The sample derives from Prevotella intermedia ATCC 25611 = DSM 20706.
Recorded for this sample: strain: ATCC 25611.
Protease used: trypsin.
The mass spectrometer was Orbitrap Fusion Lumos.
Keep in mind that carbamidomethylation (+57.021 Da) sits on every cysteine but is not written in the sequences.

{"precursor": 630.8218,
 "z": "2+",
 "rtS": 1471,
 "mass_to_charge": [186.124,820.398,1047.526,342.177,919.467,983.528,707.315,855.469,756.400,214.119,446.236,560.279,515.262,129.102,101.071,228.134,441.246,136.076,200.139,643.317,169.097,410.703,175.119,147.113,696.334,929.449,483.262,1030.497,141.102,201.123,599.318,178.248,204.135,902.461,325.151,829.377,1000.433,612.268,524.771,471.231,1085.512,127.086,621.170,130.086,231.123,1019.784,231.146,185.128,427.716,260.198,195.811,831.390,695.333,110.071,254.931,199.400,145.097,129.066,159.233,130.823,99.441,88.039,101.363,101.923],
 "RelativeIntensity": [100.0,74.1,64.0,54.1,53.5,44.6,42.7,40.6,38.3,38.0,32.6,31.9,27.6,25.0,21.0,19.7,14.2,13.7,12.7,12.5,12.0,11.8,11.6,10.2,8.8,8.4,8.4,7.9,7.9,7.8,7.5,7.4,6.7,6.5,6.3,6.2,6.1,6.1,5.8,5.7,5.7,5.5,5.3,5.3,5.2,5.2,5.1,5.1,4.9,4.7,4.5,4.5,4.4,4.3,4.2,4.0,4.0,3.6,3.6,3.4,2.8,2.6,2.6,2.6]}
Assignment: NVQVIM[Oxidation]NPSSR
ID confidence: almost certain
Other contenders: n/a
Mass error: -0.1 ppm | Share of listed intensity explained: 74% | Backbone bonds with an ion: 7 of 10 | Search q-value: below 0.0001 | Measured neutral mass: 1259.629 Da
Ions assigned:
186.124,a2
820.398,y7
1047.526,y9
342.177,b3
919.467,y8
983.528,y9-CH4SO
707.315,y6
855.469,y8-CH4SO
756.400,y7-CH4SO
214.119,b2
446.236,y4
560.279,y5
515.262,y9-H2O 2+
101.071,Q immonium
228.134,int. VQ
441.246,b4
200.139,int. VQ-CO
643.317,y6-CH4SO
410.703,y7 2+
175.119,y1
1030.497,y9-NH3
325.151,b3-NH3